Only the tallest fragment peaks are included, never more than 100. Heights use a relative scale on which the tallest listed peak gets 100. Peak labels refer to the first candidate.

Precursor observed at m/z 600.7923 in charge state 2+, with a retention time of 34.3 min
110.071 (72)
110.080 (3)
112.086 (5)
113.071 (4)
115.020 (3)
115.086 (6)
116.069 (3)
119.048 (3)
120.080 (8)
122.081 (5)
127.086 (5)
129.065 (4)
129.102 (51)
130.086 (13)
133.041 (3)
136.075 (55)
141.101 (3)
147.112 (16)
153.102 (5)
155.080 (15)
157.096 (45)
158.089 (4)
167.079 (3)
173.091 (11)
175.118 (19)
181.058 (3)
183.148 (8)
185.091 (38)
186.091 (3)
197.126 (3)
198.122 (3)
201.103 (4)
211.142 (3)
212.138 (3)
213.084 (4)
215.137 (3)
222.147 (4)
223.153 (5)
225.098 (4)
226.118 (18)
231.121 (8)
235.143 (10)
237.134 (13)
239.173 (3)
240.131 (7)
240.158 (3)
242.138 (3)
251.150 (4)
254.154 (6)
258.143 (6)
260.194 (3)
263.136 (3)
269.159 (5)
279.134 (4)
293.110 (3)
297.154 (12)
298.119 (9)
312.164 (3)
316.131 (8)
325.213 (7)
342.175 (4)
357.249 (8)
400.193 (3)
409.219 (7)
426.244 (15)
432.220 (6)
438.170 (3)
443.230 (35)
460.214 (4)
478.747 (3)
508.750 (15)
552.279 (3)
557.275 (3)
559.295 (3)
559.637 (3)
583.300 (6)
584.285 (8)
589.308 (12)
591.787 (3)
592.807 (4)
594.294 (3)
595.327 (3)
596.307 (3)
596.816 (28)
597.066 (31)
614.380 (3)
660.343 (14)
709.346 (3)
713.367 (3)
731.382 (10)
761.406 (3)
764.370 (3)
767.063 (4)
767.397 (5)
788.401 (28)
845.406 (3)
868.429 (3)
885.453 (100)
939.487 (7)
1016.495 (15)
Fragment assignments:
| m/z | ion |
|---|---|
| 173.091 | y2 +PG |
| 426.244 | y4 +PR |
| 589.308 | y5 +Y |
| 660.343 | y6 +A |
| 731.382 | y7 +A |
| 788.401 | y8 +G |
| 885.453 | y9 +P |
| 443.230 | y9++ |
| 1016.495 | y10 +M |
| 508.750 | y10++ |
| 557.275 | y11++ +P |
| 185.091 | b2 +SP |
| 316.131 | b3 +M |
| 155.080 | y2-H2O |
| 312.164 | y3-NH3 |
| 409.219 | y4-NH3 |
| 868.429 | y9-NH3 |
| 167.079 | b2-H2O |
| 298.119 | b3-H2O |
| 157.096 | a2 |
| 591.787 | parent-H2O++ |
| 129.065 | int. GA |
| 226.118 | int. PGA |
| 297.154 | int. PGAA |
| 460.214 | int. PGAAY |
| 112.086 | imm. R-NH3 |
| 136.075 | imm. Y |
Potential peptides:
  SPMPGAAYPRPG (confidence 0.99)
Modifications: none
Chemical formula: C53H81N15O15S
Monoisotopic mass: 1199.5757 Da
Explained intensity: 49%
Measured neutral mass: 1199.570 Da
Specificity: one end was not made by the enzyme
Residues the ladder does not order: P9-R10, P11-G12

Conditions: The sample comes from Homo sapiens. Sample conditions: strain: Expi293F; material: purified recombinant PBAF complex bound to acetylated nucleosome; treatment: DSS cross-linking with ADP-BeF3. Enzyme used for proteolysis: trypsin. The instrument was Q Exactive, and the fragmentation method was HCD.